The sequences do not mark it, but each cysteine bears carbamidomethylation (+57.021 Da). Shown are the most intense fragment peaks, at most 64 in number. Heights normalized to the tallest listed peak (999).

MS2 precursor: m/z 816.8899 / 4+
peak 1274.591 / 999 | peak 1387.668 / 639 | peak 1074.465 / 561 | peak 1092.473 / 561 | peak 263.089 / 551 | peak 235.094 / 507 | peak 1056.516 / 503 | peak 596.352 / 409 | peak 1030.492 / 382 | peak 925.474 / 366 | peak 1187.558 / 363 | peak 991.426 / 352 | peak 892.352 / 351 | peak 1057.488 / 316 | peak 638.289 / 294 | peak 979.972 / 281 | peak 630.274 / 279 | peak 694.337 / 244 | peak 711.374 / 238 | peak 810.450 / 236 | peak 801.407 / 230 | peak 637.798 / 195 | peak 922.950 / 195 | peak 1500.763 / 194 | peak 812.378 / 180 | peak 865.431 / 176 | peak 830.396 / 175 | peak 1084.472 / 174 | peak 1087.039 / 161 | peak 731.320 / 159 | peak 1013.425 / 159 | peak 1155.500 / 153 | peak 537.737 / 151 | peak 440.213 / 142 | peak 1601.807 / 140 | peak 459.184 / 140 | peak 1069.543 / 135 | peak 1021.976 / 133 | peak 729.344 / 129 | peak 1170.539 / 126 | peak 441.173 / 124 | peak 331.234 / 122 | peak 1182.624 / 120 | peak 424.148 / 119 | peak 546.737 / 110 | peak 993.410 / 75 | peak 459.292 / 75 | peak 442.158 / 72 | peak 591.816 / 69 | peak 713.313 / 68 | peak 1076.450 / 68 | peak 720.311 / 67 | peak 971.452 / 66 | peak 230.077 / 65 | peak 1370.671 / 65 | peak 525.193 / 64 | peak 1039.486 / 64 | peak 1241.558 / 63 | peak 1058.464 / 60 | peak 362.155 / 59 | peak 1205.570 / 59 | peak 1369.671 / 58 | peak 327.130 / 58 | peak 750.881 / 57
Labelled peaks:
331.234: y(3)
459.292: y(4)
596.352: y(5)
711.374: y(6)
810.450: y(7)
925.474: y(8)
1056.516: y(9)
1187.558: y(10)
1274.591: y(11)
637.798: y(11)²⁺
1387.668: y(12)
694.337: y(12)²⁺
1500.763: y(13)
750.881: y(13)²⁺
1601.807: y(14)
801.407: y(14)²⁺
865.431: y(16)²⁺
922.950: y(17)²⁺
979.972: y(18)²⁺
1030.492: y(19)²⁺
1087.039: y(20)²⁺
263.089: b(2)
362.155: b(3)
720.311: b(6)
892.352: b(8)
991.426: b(9)
1092.473: b(10)
546.737: b(10)²⁺
1205.570: b(11)
1039.486: b(20)²⁺
1170.539: b(22)²⁺
1369.671: y(12)-H2O
971.452: y(18)-NH3²⁺
1021.976: y(19)-NH3²⁺
1074.465: b(10)-H2O
537.737: b(10)-H2O²⁺
235.094: a(2)
812.378: precursor-H2O⁴⁺
230.077: internal ND
1370.671: y(12)-H2O M+1
Likeliest peptide: MMVDKDGDVTITNDGATILSMMDVDHQIAK
How sure: 99%
Modifications: none; Error: +3.8 ppm; Explained intensity: 76%; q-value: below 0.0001; From protein: T-complex protein 1 subunit epsilon (Cct5, P80316); Location: 60-89; Taxon: Mus musculus; Measured neutral mass: 3263.530 Da; Order not fixed by the main ion series: D4-D6, G7-D8, G15-A16, I28-K30

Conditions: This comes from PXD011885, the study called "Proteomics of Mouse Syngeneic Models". Source organism: Mus musculus. Lysis in 100 mM sodium carbonate; 20,000 g pellet as membrane fraction solubilised in RIPA; FASP digestion with trypsin/LysC; nano-LC C18 EASY-Spray column on Q Exactive, label-free (LFQ). The protease here was trypsin. These are HCD spectra acquired on Q Exactive.